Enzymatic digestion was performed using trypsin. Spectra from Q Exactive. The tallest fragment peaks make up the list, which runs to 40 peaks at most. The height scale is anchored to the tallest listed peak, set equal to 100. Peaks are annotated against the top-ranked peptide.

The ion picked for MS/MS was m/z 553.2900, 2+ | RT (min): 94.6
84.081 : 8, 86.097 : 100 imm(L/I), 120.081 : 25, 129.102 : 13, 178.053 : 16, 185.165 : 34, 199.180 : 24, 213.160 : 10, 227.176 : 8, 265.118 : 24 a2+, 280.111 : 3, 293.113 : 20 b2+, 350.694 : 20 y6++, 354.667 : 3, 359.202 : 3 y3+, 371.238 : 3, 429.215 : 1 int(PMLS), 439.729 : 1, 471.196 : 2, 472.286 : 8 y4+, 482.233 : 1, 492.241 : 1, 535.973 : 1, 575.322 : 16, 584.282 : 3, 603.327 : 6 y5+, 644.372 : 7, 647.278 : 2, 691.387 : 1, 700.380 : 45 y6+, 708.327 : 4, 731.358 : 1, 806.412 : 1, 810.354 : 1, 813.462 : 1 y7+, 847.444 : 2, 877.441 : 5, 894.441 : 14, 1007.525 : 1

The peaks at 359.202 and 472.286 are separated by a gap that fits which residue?
Gap: 113.084 | Match: leucine or isoleucine (L/I) | Residue mass: 113.084

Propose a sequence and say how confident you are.
EYIPMLSPR (very high)